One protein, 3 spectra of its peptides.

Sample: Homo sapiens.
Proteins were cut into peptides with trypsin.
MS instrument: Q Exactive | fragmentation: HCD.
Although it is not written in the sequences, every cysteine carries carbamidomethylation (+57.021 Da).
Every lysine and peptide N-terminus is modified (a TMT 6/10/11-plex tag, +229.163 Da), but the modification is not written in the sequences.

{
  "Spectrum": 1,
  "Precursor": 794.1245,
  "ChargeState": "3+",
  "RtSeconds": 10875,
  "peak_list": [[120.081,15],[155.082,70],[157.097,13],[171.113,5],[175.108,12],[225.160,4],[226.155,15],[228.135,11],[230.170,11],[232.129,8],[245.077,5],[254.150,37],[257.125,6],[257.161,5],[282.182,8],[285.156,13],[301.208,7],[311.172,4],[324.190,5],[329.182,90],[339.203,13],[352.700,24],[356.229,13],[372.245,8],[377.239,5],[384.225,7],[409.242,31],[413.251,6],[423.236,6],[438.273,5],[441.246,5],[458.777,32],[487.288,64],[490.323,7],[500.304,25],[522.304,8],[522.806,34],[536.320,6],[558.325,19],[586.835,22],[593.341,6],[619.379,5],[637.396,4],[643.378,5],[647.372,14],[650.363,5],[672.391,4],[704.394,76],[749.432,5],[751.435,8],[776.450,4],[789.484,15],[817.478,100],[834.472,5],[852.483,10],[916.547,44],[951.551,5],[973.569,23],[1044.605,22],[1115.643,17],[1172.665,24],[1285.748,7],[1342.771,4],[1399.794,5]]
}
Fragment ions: 175.108 (y(2) +VG); 232.129 (y(3) +G); 329.182 (y(4) +P); 301.208 (b(1) +A); 372.245 (b(2) +A); 500.304 (b(3) +Q); 647.372 (b(4) +F); 704.394 (b(5) +G); 817.478 (b(6) +L); 916.547 (b(7) +V); 973.569 (b(8) +G); 1044.605 (b(9) +A); 1115.643 (b(10) +A); 1172.665 (b(11) +G); 1285.748 (b(12) +L); 1342.771 (b(13) +G); 1399.794 (b(14) +G); 157.097 (y(2)-H2O); 311.172 (y(4)-H2O); 619.379 (a(4)); 789.484 (a(6)); 155.082 (internal-PG); 171.113 (internal-GL); 228.135 (internal-VGA); 254.150 (internal-GVP); 257.125 (internal-GAAG); 285.156 (internal-GLGG); 120.081 (immonium F); 230.170 (tag ion)
Ranked matches:
1. AAQFGLVGAAGLGGLGVGGLGVPGVG (99%)

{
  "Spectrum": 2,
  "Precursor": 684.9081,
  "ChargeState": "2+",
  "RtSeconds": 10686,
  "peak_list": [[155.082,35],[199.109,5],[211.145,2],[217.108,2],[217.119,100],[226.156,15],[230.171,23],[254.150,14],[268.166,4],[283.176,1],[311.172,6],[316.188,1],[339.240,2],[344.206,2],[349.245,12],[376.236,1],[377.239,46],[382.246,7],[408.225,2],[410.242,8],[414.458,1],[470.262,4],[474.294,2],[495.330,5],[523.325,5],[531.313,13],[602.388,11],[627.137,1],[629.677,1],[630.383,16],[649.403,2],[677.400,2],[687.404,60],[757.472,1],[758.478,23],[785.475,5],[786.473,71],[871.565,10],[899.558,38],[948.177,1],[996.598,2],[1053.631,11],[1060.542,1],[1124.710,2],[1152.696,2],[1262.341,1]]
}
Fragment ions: 217.119 (y(2) +PT); 316.188 (y(3) +V); 470.262 (y(5) +PG); 377.239 (b(1) +F); 474.294 (b(2) +P); 531.313 (b(3) +G); 630.383 (b(4) +V); 687.404 (b(5) +G); 786.473 (b(6) +V); 899.558 (b(7) +L); 1053.631 (b(9) +PG); 1152.696 (b(10) +V); 199.109 (y(2)-H2O); 349.245 (a(1)); 602.388 (a(4)); 758.478 (a(6)); 871.565 (a(7)); 1124.710 (a(10)); 155.082 (internal-PG); 211.145 (internal-LP); 254.150 (internal-PGV); 268.166 (internal-LPG); 311.172 (internal-PGVG); 410.242 (internal-PGVGV); 523.325 (internal-PGVGVL); 230.171 (tag ion)
Ranked matches:
1. FPGVGVLPGVPT (99%)

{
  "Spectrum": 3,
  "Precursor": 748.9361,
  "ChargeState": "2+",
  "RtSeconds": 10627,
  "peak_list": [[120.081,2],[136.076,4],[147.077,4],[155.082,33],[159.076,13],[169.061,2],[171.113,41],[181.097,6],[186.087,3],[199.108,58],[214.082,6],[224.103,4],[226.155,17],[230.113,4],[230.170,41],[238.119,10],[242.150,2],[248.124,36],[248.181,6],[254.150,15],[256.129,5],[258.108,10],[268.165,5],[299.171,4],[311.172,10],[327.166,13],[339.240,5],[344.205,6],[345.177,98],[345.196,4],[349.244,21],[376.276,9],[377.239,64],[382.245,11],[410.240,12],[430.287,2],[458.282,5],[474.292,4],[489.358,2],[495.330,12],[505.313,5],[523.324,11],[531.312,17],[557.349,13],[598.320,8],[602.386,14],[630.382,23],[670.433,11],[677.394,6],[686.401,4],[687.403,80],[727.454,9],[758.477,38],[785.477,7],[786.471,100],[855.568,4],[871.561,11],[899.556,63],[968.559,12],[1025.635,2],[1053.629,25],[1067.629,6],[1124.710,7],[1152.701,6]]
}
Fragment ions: 147.077 (y(2) +GA); 248.124 (y(3) +T); 345.177 (y(4) +P); 598.320 (y(7) +PGV); 377.239 (b(1) +F); 474.292 (b(2) +P); 531.312 (b(3) +G); 630.382 (b(4) +V); 687.403 (b(5) +G); 786.471 (b(6) +V); 899.556 (b(7) +L); 1053.629 (b(9) +PG); 1152.701 (b(10) +V); 230.113 (y(3)-H2O); 327.166 (y(4)-H2O); 349.244 (a(1)); 602.386 (a(4)); 758.477 (a(6)); 871.561 (a(7)); 1025.635 (a(9)); 1124.710 (a(10)); 155.082 (internal-PG); 159.076 (internal-TG); 171.113 (internal-PT-CO); 181.097 (internal-PT-H2O); 199.108 (internal-PT); 238.119 (internal-PTG-H2O); 254.150 (internal-PGV); 256.129 (internal-PTG); 268.165 (internal-LPG); 311.172 (internal-PGVG); 410.240 (internal-PGVGV); 523.324 (internal-PGVGVL); 120.081 (immonium F); 230.170 (tag ion)
Ranked matches:
1. FPGVGVLPGVPTGA (99%)

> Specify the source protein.
Elastin (ELN, P15502).

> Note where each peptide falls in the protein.
FPGVGVLPGVPT (160-171), FPGVGVLPGVPTGA (160-173), AAQFGLVGAAGLGGLGVGGLGVPGVG (698-723).

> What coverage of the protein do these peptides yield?
Together they cover 40 out of 786 residues (5%).